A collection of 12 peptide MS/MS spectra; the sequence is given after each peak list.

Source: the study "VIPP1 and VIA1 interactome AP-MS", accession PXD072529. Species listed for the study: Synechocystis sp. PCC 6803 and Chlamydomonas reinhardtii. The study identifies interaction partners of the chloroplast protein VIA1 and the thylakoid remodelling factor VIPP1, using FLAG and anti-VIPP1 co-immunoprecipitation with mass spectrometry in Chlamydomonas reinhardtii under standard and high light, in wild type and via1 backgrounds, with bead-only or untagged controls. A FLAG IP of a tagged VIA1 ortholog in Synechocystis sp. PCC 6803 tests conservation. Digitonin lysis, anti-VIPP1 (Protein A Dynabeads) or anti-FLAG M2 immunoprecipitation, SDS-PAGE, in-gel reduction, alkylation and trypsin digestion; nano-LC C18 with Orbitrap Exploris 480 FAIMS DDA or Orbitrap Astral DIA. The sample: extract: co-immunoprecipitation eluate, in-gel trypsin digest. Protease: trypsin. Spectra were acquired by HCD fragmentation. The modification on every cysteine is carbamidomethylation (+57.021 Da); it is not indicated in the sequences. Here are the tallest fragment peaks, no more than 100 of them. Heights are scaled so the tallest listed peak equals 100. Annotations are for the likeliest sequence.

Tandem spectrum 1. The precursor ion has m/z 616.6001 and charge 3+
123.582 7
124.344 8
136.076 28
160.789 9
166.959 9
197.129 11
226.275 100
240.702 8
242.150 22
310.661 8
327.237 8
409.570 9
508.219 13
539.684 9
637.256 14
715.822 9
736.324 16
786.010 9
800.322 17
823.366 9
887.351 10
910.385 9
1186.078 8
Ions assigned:
- 136.08: imm(Y)
- 242.15: b3
- 800.32: y6
- 736.32: y6-CH4SO
- 637.26: y5
- 508.22: y4
- 887.35: y7
- 910.39: y8-CH4SO
- 123.58: y2²⁺
Likeliest peptide: AGLIGSCTNSSYEDM[Oxidation]AR 0.90

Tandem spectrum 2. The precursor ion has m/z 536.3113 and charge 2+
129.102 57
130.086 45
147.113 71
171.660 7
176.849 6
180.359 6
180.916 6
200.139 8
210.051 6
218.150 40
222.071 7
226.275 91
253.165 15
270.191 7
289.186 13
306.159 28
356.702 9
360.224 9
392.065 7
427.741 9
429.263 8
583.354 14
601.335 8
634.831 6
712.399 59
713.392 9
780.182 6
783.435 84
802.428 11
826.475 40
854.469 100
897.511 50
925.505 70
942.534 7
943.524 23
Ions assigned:
- 854.47: b8
- 783.44: b7
- 147.11: y1
- 925.51: b9
- 712.40: b6
- 129.10: y1-H2O
- 897.51: a9
- 130.09: y1-NH3
- 826.48: a8
- 218.15: y2
- 253.17: b2-NH3
- 583.35: b5
- 289.19: y3
- 802.43: y8
- 360.22: y4
- 427.74: b8²⁺
- 356.70: b6²⁺
- 200.14: y2-H2O
- 270.19: b2
Likeliest peptide: LRLEAEAAAK 0.99

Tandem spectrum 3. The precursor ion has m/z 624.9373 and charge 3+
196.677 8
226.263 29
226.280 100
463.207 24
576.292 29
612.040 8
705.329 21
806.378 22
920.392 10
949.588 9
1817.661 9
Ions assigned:
- 576.29: y4
- 463.21: y3
- 806.38: y6
- 705.33: y5
- 920.39: b9
Likeliest peptide: FTHGFSGADM[Oxidation]TEICQR 0.90

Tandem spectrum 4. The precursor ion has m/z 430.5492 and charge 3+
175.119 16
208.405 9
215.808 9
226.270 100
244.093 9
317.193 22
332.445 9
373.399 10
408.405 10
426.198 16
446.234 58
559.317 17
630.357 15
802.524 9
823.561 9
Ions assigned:
- 446.23: y4
- 317.19: y3
- 559.32: y5
- 426.20: b4-H2O
- 175.12: y1
- 630.36: y6
- 244.09: b2
Likeliest peptide: ENVTSEALEAAR 0.99

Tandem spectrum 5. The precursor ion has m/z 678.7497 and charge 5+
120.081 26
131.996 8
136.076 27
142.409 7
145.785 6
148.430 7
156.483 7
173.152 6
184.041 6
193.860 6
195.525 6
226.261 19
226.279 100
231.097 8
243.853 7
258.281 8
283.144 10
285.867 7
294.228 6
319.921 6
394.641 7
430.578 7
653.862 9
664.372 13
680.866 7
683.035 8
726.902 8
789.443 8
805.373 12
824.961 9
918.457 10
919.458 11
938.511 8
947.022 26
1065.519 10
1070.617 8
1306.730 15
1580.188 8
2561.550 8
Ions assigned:
- 136.08: imm(Y)
- 120.08: imm(F)
- 947.02: y18²⁺
- 1306.73: y12
- 805.37: b7
- 919.46: b8 isotope
- 1065.52: b9
- 918.46: b8
- 824.96: y16²⁺
- 653.86: y12²⁺
- 938.51: y18-NH3²⁺
- 683.04: y20³⁺
- 789.44: y15²⁺
- 231.10: b2
Likeliest peptide: TEGKPEYIFYDGPPFATGLPHYGHILAGTLK 0.90

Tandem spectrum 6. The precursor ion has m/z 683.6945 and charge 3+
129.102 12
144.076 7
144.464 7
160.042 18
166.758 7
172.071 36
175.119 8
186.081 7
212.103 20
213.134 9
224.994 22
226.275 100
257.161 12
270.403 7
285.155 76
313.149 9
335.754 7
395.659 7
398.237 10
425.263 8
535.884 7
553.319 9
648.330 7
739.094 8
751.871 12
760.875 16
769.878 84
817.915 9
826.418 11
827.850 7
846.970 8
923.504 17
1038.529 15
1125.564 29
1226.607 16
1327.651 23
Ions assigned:
- 769.88: y13²⁺
- 285.16: b3
- 172.07: b2
- 1125.56: y9
- 1327.65: y11
- 212.10: internal PN
- 923.50: y7
- 760.88: y13-H2O²⁺
- 1226.61: y10
- 1038.53: y8
- 257.16: a3
- 826.42: y14²⁺
- 398.24: b4
- 553.32: y4
- 313.15: internal PNT
- 817.92: y14-NH3²⁺
- 213.13: y3²⁺
- 425.26: y3
- 175.12: y1
- 144.08: a2
Likeliest peptide: NGLLLPNTTSDQELQHIR 0.99

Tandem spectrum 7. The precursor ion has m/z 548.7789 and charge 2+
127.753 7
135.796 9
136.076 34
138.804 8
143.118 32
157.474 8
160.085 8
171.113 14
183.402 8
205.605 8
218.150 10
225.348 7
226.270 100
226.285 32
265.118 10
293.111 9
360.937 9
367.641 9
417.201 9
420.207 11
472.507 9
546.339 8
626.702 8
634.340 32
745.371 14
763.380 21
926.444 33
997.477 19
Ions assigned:
- 136.08: imm(Y)
- 926.44: y8
- 143.12: a2
- 634.34: y6
- 763.38: y7
- 997.48: y9
- 171.11: b2
- 745.37: y7-H2O
- 420.21: y4
- 265.12: internal YE-CO
- 218.15: y2
- 293.11: internal YE
Likeliest peptide: VAYETLSDAK 0.99

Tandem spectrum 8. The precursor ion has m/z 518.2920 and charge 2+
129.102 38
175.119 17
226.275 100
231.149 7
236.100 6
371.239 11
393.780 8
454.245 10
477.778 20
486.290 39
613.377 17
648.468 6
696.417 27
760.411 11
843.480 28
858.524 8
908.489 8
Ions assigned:
- 486.29: parent-CH4SO²⁺
- 843.48: y7-CH4SO
- 696.42: y6-CH4SO
- 613.38: y5
- 175.12: y1
- 760.41: y6
- 371.24: y3
- 454.25: y7²⁺
Likeliest peptide: KFM[Oxidation]NKPVR 0.99

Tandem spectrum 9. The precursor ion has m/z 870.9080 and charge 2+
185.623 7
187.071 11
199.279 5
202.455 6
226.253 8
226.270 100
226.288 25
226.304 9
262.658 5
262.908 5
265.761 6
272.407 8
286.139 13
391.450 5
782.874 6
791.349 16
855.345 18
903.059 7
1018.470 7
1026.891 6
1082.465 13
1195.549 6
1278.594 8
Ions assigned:
- 855.35: y8
- 791.35: y8-CH4SO
- 286.14: b3
- 1082.47: y10
- 187.07: b2
- 1278.59: y12-CH4SO
- 1018.47: y10-CH4SO
- 1195.55: y11
Likeliest peptide: GEVLM[Oxidation]LNIGSM[Oxidation]CTGAR 0.90

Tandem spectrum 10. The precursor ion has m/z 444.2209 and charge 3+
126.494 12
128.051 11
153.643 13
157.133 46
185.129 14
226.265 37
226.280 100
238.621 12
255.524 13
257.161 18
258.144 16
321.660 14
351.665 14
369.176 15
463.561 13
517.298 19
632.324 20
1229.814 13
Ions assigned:
- 157.13: a2
- 632.32: y5
- 517.30: y4
- 257.16: y2-H2O
- 258.14: y2-NH3
- 185.13: b2
Likeliest peptide: ALEEANADLEQK 0.90

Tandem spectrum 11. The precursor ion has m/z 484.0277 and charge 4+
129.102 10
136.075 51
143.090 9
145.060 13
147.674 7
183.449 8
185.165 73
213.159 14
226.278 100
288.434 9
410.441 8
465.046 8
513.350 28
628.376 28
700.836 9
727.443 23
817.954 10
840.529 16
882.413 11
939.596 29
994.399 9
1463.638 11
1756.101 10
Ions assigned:
- 185.17: a2
- 939.60: y8
- 628.38: y5
- 513.35: y4
- 727.44: y6
- 840.53: y7
- 213.16: b2
- 145.06: internal SG
- 129.10: y1-H2O
Likeliest peptide: LVSGGTDNHIVLVDLRPK 0.90

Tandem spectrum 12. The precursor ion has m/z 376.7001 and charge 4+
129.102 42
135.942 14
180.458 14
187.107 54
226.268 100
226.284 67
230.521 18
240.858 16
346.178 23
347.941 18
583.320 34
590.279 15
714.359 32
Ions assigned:
- 187.11: a2
- 129.10: y1-H2O
- 583.32: y5
- 714.36: y6
- 346.18: b6²⁺
- 347.94: y12⁴⁺
Likeliest peptide: DVKPHNVMIDHAK 0.90